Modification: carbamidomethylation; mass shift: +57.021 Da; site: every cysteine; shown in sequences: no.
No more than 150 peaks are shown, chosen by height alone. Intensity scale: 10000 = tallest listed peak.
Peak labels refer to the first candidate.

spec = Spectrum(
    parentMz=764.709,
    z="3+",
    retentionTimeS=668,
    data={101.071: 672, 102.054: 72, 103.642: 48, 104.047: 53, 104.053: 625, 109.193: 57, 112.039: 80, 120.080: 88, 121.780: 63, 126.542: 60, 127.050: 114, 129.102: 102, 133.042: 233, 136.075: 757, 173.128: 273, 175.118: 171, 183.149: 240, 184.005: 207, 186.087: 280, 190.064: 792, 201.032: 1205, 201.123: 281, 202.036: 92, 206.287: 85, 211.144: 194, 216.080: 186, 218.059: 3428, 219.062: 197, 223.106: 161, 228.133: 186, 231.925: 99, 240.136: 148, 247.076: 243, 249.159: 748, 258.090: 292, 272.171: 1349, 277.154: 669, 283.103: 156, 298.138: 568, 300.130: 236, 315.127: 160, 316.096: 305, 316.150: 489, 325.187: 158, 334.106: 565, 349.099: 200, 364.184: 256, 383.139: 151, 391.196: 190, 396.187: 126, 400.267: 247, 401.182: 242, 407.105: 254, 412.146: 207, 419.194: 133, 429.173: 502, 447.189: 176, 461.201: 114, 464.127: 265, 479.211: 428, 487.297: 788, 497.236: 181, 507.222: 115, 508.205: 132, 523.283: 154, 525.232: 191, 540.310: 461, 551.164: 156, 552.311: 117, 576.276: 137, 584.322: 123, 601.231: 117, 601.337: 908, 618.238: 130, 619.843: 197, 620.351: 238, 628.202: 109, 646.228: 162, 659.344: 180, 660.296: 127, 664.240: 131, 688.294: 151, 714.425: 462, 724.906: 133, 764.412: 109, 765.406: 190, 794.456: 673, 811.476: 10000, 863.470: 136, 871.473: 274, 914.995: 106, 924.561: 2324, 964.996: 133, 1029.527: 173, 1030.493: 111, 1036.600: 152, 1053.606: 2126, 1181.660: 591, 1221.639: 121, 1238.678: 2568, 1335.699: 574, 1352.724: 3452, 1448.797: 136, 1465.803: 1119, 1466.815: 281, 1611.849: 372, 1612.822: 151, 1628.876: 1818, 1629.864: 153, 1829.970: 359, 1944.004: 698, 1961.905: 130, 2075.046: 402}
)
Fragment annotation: imm Q at 101.071, imm E at 102.054, imm M at 104.053, imm C(cam) at 133.042, imm Y at 136.075, internal SI-CO at 173.128, y1 at 175.118, internal LP-CO at 183.149, internal GQ at 186.087, a2 at 190.064, internal SI at 201.123, internal LP at 211.144, b2 at 218.059, b2 isotope at 219.062, internal LN at 228.133, internal MD at 247.076, internal IY-CO at 249.159, y2 at 272.171, internal IY at 277.154, internal DSI-H2O at 298.138, internal NGQ at 300.130, internal GQE at 315.127, internal MDS-H2O at 316.096, internal DSI at 316.150, internal PLN at 325.187, internal MDS at 334.106, b3 at 349.099, internal SIY at 364.184, internal YLN at 391.196, y3 at 400.267, internal CMD at 407.105, internal NGQE at 429.173, internal MDSI at 447.189, b4 at 464.127, internal DSIY at 479.211, y4 at 487.297, internal PLNSK at 540.310, b5 at 551.164, y5 at 601.337, y11^2+ at 619.843, b6-H2O at 646.228, b6 at 664.240, y6 at 714.425, y7-NH3 at 794.456, y7 at 811.476, y15^2+ at 871.473, y16^2+ at 914.995, y8 at 924.561, y18-NH3^2+ at 1029.527, y9 at 1053.606, y10 at 1181.660, y11-NH3 at 1221.639, y11 at 1238.678, y12-NH3 at 1335.699, y12 at 1352.724, y13-NH3 at 1448.797, y13 at 1465.803, y13 isotope at 1466.815, y14-NH3 at 1611.849, y14 at 1628.876, y17 at 1944.004, y18 at 2075.046
Hits:
- GCMDSIYLNGQELPLNSKPR [0.99]
PTMs: only the fixed ones; Molecular formula: C97H158N28O32S2; Monoisotopic mass: 2291.1038 Da; Matched intensity: 85%; Bonds covered: 18 of 19; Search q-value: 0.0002

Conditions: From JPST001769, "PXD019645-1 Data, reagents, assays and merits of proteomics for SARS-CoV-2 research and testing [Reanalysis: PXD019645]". Digest: trypsin. The mass spectrometer was Orbitrap Fusion Lumos.